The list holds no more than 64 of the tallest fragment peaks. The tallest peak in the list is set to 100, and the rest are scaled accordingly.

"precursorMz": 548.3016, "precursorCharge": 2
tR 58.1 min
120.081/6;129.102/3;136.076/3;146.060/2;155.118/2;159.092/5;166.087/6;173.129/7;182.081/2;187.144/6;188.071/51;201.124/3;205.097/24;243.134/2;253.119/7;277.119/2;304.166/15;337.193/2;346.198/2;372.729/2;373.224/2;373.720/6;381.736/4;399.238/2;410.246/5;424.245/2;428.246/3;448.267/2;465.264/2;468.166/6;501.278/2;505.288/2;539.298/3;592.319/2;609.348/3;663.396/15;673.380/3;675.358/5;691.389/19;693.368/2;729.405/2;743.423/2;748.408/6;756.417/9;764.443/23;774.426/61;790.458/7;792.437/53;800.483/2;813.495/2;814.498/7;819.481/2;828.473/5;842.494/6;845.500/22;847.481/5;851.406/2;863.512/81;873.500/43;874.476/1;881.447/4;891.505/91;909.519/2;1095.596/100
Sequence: RKYGSVTVW (confident, 99%)
Modifications: none
Elemental formula: C51H78N14O13
Calculated monoisotopic mass: 1094.5873 Da
Precursor mass error: +1.2 ppm
Share of listed intensity explained: 72%
Bond coverage: 6 of 8
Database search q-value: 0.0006
From protein: Serine/threonine-protein phosphatase 4 catalytic subunit (PPP4C, P60510)
Position in protein: 132-140
Residues the ladder does not order: R1-Y3
Fragment assignments: 205.097 [y1], 304.166 [y2], 448.267 [b3], 505.288 [b4], 592.319 [b5], 691.389 [b6], 346.198 [b6²⁺], 792.437 [b7], 891.505 [b8], 673.380 [b6-H2O], 337.193 [b6-H2O²⁺], 774.426 [b7-H2O], 873.500 [b8-H2O], 874.476 [b8-NH3], 663.396 [a6], 764.443 [a7], 863.512 [a8], 539.298 [prec-H2O²⁺], 1095.596 [prec], 173.129 [VT-CO internal], 201.124 [VT internal], 136.076 [imm Y], 159.092 [imm W]

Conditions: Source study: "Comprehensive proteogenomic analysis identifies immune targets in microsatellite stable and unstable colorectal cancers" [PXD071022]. This sample is of Homo sapiens origin. Sample conditions: material: primary tumor tissue (colon); clinical group: colorectal adenocarcinoma; extract: HLA class I peptides (W6/32 immunoprecipitation). No enzymatic digestion preceded the measurement of these peptides. Measured on Orbitrap Ascend.